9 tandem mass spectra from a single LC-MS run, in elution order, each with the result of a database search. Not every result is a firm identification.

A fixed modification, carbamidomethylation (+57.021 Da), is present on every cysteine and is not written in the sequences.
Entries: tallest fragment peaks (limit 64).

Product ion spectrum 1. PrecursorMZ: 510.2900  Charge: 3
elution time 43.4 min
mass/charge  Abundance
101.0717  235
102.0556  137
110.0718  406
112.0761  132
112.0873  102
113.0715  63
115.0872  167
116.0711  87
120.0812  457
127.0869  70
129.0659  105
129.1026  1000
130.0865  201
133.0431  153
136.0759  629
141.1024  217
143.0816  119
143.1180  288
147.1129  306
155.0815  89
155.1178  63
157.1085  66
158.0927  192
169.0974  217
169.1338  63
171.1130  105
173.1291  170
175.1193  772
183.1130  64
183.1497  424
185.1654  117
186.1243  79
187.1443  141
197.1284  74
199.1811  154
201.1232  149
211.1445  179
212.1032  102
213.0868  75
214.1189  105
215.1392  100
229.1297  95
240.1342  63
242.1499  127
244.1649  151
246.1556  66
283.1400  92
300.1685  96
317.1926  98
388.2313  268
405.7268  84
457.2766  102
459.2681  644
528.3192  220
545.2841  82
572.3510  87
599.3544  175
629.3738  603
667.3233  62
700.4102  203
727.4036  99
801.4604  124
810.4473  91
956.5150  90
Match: KGTGIAAQTAGIAAAAR via the M+1 peak
How sure: probable, 90%
Peak assignments: y1 +R 175.1193, y2 +A 246.1556, y3 +A 317.1926, y4 +A 388.2313, y5 +A 459.2681, y6 +I 572.3510, y7 +G 629.3738, y8 +A 700.4102, y9 +T 801.4604, b2 +KG 186.1243, b5 +TGI 457.2766, b6 +A 528.3192, b7 +A 599.3544, b8 +Q 727.4036, b11 +TAG 956.5150, y1-H2O 157.1085, y1-NH3 158.0927, y2-NH3 229.1297, y3-NH3 300.1685, b2-NH3 169.0974, b9-H2O 810.4473, b9-H2O²⁺ 405.7268, int. AAA 214.1189, int. GIA 242.1499, immonium Q 101.0717, immonium R-NH3 112.0873

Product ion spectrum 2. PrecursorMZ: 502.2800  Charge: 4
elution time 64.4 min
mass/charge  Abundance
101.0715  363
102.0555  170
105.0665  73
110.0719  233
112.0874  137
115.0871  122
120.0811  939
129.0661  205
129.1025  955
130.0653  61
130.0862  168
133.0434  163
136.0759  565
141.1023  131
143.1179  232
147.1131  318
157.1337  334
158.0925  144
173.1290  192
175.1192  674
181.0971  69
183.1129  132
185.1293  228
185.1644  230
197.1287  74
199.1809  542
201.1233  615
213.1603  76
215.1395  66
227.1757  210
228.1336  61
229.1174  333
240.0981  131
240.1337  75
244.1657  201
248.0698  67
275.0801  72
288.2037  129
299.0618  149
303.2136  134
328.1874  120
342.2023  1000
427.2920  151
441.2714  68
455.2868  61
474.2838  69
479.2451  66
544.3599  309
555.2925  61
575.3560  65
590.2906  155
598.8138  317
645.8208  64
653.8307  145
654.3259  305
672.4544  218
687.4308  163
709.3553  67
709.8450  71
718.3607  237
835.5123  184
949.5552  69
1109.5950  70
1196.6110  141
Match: LLDLVQQSCNYKQLRK
How sure: secure, 99%
Peak assignments: y1 +K 147.1131, y2 +R 303.2136, y4 +QL 544.3599, y5 +K 672.4544, y6 +Y 835.5123, y7 +N 949.5552, y8 +C 1109.5950, y8²⁺ 555.2925, y9 +S 1196.6110, y9²⁺ 598.8138, b2 +LL 227.1757, b3 +D 342.2023, b4 +L 455.2868, y1-H2O 129.1025, y1-NH3 130.0862, y9-NH3²⁺ 590.2906, y10-H2O²⁺ 653.8307, y10-NH3²⁺ 654.3259, y11-NH3²⁺ 718.3607, a2 199.1809, a4 427.2920, int. DLV 328.1874, int. LDLV 441.2714, immonium Q 101.0715, immonium R-NH3 112.0874, immonium C(cam) 133.0434, immonium Y 136.0759

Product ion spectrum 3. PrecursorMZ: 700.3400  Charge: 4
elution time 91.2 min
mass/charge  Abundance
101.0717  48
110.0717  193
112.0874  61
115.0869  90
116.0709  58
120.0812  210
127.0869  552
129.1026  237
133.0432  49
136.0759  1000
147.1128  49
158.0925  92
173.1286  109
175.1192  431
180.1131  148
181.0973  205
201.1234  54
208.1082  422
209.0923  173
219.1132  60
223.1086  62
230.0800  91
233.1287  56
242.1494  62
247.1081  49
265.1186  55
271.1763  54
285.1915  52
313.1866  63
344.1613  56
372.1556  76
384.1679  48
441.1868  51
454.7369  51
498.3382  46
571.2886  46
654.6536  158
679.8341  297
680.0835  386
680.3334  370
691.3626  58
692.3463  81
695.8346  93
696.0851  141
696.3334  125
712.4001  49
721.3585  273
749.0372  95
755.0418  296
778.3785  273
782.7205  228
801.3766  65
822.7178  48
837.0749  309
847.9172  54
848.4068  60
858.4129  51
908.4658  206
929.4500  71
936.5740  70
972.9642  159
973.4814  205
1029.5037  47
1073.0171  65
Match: QPYM[+15.9949]TSISYRPACYRPCYSILR
How sure: probable, 90%
Peak assignments: y1 +R 175.1192, y7 908.4658, y7²⁺ 454.7369, y12²⁺ 778.3785, y13³⁺ +R 571.2886, y15³⁺ +SY 654.6536, y16³⁺ +I 692.3463, y17³⁺ +S 721.3585, y18³⁺ +T 755.0418, y20³⁺ +YM[+15.9949] 858.4129, y1-NH3 158.0925, y2-NH3 271.1763, y13-NH3²⁺ 847.9172, y14-NH3²⁺ 929.4500, y15-NH3²⁺ 972.9642, y16-NH3²⁺ 1029.5037, y17-NH3²⁺ 1073.0171, b2-H2O 208.1082, b2-NH3 209.0923, b3-NH3 372.1556, a1 101.0717, prec-H2O⁴⁺ 695.8346, prec-NH3⁴⁺ 696.0851, int. SI-CO 173.1286, int. SI 201.1234, immonium R-NH3 112.0874, immonium C(cam) 133.0432, immonium Y 136.0759, prec-NH3⁴⁺ isotope 696.3334

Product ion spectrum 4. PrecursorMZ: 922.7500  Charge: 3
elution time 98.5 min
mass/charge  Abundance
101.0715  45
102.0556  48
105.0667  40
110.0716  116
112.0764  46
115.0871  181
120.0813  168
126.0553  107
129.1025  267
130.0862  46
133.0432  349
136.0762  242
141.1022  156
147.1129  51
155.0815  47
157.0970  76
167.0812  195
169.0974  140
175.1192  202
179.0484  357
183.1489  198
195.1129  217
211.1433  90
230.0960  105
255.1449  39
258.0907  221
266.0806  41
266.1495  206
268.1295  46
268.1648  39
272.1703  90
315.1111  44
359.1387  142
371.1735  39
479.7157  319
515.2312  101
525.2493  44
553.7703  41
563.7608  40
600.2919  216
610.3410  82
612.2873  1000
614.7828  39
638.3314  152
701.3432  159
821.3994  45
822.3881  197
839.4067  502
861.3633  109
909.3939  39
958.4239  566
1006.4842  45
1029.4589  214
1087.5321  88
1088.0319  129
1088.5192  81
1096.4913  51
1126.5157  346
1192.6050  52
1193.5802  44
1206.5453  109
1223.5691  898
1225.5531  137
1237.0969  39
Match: PIGPCLSNPCTSCVPPAPCTPCAPR
How sure: secure, 99%
Peak assignments: y1 +R 175.1192, y2 +P 272.1703, y5 +PCA 600.2919, y6 +T 701.3432, y7 +C 861.3633, y8 +P 958.4239, y8²⁺ 479.7157, y9 +A 1029.4589, y9²⁺ 515.2312, y10 +P 1126.5157, y10²⁺ 563.7608, y11 +P 1223.5691, y11²⁺ 612.2873, b2 +PI 211.1433, b3 +G 268.1648, b5 +PC 525.2493, b6 +L 638.3314, b8 +SN 839.4067, b10 +PC 1096.4913, y2-NH3 255.1449, y11-NH3 1206.5453, b8-H2O 821.3994, b8-NH3 822.3881, a2 183.1489, a6 610.3410, int. PA-CO 141.1022, int. GP 155.0815, int. PA 169.0974, int. PP 195.1129, int. PC-CO 230.0960, int. PC 258.0907, int. PPA 266.1495, int. GPC 315.1111, int. PCT 359.1387, int. PCL 371.1735, immonium C(cam) 133.0432

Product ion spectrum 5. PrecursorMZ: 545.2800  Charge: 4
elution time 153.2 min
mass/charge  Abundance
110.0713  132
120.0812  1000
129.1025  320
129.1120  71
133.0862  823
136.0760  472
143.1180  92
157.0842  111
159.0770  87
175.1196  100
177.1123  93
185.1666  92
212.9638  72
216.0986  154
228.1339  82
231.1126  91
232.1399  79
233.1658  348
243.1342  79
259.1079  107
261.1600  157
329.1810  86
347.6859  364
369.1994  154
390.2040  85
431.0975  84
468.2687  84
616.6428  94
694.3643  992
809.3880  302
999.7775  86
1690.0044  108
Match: FLEFQYLTGGLVDPEVHGR via the M+1 peak
How sure: probable, 85%
Other candidates: something else [outside chance, 15%]
Peak assignments: y1 +R 175.1196, y2 +G 232.1399, y3 +H 369.1994, y4 +V 468.2687, y6 +PE 694.3643, y6²⁺ 347.6859, y7 +D 809.3880, b2 +FL 261.1600, b3 +E 390.2040, a2 233.1658, int. TG 159.0770, int. TGG 216.0986, int. GGL 228.1339, int. LE 243.1342, int. LTGG 329.1810, immonium H 110.0713, immonium F 120.0812, immonium R 129.1120, immonium Y 136.0760

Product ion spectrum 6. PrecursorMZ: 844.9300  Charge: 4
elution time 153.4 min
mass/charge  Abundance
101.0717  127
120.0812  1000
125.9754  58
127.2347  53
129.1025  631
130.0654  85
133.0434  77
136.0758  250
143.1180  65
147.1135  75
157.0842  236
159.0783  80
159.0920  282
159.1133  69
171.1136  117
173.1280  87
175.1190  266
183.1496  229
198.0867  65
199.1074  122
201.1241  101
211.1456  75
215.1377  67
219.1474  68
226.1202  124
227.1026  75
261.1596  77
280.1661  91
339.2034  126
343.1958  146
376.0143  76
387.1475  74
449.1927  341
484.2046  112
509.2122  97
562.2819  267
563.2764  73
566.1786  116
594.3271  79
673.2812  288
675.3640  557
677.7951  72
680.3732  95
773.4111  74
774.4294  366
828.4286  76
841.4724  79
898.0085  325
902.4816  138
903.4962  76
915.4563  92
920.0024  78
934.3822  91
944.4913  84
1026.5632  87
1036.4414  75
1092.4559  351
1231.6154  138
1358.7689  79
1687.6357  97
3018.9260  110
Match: REEEEFNTGPLSVLTQSVKNNTQVLINCR via the M+1 peak
How sure: probable, 90%
Peak assignments: y1 +R 175.1190, y3 +NC 449.1927, y4 +I 562.2819, y5 +L 675.3640, y6 +V 774.4294, y7 +Q 902.4816, y10 +NNT 1231.6154, y11²⁺ +K 680.3732, y13²⁺ +SV 773.4111, y16²⁺ +LTQ 944.4913, b5 673.2812, b7 +FN 934.3822, b9 +TG 1092.4559, y14-H2O²⁺ 828.4286, b8-H2O²⁺ 509.2122, int. TG 159.0783, int. LS-CO 173.1280, int. PL-CO 183.1496, int. LS 201.1241, int. PL 211.1456, int. LT 215.1377, int. LTQ 343.1958, immonium Q 101.0717, immonium F 120.0812, immonium C(cam) 133.0434

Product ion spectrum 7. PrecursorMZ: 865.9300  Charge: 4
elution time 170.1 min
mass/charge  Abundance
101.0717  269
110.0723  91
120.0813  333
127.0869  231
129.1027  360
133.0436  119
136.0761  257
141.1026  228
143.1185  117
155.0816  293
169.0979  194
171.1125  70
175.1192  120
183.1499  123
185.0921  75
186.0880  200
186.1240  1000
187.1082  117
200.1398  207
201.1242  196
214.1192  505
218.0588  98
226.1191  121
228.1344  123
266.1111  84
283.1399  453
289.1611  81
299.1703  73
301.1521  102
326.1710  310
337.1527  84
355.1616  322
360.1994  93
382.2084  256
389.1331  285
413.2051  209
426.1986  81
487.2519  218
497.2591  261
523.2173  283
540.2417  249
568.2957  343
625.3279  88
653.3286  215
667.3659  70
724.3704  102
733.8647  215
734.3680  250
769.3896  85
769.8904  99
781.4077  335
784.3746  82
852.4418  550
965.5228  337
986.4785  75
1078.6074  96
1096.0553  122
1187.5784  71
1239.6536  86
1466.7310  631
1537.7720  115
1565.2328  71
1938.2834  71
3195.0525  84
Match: NVSVSPIDIGCQPGAEANIAPMCLLANVAHANR via the M+1 peak
How sure: favoured, 75%
Other candidates: NVSVSPIDIGCQPGAEAN[+0.9840]IAPMCLLANVAHANR [outside chance, 10%]
Peak assignments (first sequence): y1 +R 175.1192, y2 +N 289.1611, y3 +A 360.1994, y4 +H 497.2591, y5 +A 568.2957, y6 +V 667.3659, y7 +N 781.4077, y8 +A 852.4418, y9 +L 965.5228, y10 +L 1078.6074, y13 +PMC 1466.7310, y13²⁺ 733.8647, y14 +A 1537.7720, y14²⁺ 769.3896, b2 +NV 214.1192, b3 +S 301.1521, b5 +VS 487.2519, b3-H2O 283.1399, b4-H2O 382.2084, a2 186.1240, int. PG-CO 127.0869, int. AP-CO 141.1026, int. IG-CO 143.1185, int. PG 155.0816, int. AP 169.0979, int. IG 171.1125, int. SP 185.0921, int. AN 186.0880, int. VS 187.1082, int. NI-CO 200.1398, int. GC 218.0588, int. QP 226.1191, int. NI 228.1344, int. ANI 299.1703, int. PID 326.1710, int. PGAE 355.1616, int. PMC 389.1331, int. SPID 413.2051, int. PGAEA 426.1986, int. PGAEAN 540.2417, immonium Q 101.0717, immonium H 110.0723, immonium C(cam) 133.0436, y13²⁺ isotope 734.3680, y14²⁺ isotope 769.8904

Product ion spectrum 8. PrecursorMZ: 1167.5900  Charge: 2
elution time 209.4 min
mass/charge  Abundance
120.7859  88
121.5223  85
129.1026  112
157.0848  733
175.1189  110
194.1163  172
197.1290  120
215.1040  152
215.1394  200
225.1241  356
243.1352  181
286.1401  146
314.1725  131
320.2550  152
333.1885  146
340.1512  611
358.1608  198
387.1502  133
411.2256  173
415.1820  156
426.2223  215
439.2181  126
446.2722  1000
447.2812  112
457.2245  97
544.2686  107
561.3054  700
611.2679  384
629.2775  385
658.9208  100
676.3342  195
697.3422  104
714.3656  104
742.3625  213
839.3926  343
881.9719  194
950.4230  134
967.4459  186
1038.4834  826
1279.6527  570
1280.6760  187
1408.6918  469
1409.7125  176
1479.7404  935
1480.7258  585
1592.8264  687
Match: ELDVDGIIAEIKAQYDDIASR
How sure: secure, 99%
Peak assignments: y1 +R 175.1189, y3 +AS 333.1885, y4 +I 446.2722, y5 +D 561.3054, y6 +D 676.3342, y7 +Y 839.3926, y8 +Q 967.4459, y9 +A 1038.4834, y11 +IK 1279.6527, y12 +E 1408.6918, y13 +A 1479.7404, y14 +I 1592.8264, y16²⁺ +GI 881.9719, b2 +EL 243.1352, b3 +D 358.1608, b4 +V 457.2245, b6 +DG 629.2775, b7 +I 742.3625, y5-NH3 544.2686, y8-NH3 950.4230, b2-H2O 225.1241, b3-H2O 340.1512, b4-H2O 439.2181, b6-H2O 611.2679, a2 215.1394, a7 714.3656, int. DV 215.1040, int. DGI 286.1401, int. IAE 314.1725, int. DVDG 387.1502, int. DDIA 415.1820

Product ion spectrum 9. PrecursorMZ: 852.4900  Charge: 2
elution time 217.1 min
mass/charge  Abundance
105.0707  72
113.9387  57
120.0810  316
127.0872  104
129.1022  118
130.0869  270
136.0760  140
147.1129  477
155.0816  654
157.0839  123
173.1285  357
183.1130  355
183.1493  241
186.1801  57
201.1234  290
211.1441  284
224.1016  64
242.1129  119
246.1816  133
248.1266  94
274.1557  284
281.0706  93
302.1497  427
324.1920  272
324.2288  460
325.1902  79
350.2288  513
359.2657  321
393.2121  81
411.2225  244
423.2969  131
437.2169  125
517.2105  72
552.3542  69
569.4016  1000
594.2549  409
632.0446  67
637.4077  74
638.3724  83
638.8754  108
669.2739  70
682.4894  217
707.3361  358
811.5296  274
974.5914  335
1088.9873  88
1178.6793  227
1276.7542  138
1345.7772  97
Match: QVLSPGFYEIPILVK via the M+1 peak
How sure: uncertain, 60%
Other candidates: Q[+0.9840]VLSPGFYEIPILVK [outside chance, 30%]
Peak assignments (first sequence): y1 +K 147.1129, y2 +V 246.1816, y3 +L 359.2657, y5 +PI 569.4016, y6 +I 682.4894, y7 +E 811.5296, y8 +Y 974.5914, y10 +GF 1178.6793, y11²⁺ +P 638.3724, y1-H2O 129.1022, y1-NH3 130.0869, b3-NH3 324.1920, b4-NH3 411.2225, int. SPG-H2O 224.1016, int. SPG 242.1129, int. PGF 302.1497, int. IPI 324.2288, int. PILV 423.2969, int. PGFYE 594.2549, int. PGFYEI 707.3361, immonium F 120.0810, immonium Y 136.0760, y11²⁺ isotope 638.8754

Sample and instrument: This one is from Homo sapiens. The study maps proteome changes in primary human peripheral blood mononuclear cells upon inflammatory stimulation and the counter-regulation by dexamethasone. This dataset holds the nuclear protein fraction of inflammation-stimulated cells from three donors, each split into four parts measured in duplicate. Experimental condition: material: peripheral blood mononuclear cells; treatment: inflammatory stimulation; extract: nuclear proteins; method: Q Exactive LC-MS/MS. Digestion enzyme: trypsin. The experiment used HCD for fragmentation.